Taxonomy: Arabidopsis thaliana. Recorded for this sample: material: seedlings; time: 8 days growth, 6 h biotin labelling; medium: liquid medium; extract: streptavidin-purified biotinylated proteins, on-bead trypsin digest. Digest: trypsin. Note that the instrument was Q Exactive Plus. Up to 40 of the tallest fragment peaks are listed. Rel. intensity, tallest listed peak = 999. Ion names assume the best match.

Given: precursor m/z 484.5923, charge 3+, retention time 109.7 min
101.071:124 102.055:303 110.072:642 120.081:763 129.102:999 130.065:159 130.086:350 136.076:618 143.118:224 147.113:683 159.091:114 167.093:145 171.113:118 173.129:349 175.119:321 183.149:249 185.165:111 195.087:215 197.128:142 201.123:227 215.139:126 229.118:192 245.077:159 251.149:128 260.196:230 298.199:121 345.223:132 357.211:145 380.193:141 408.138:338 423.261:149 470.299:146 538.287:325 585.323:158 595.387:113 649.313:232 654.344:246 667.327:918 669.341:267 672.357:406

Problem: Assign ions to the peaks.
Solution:
ion	m/z
y1+ +K	147.11
y2+ +I	260.20
y3+ +Y	423.26
y4+ +D	538.29
y5+ +E	667.33
b3+ +KVE	357.21
b4+ +L	470.30
b5+ +D	585.32
b6+ +S	672.36
y1-H2O+	129.10
y1-NH3+	130.09
y5-H2O+	649.31
b6-H2O+	654.34
internal-EDY	408.14
imm E	102.06
imm Y	136.08

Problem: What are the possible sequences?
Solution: KVELDSIEDYIK (secure)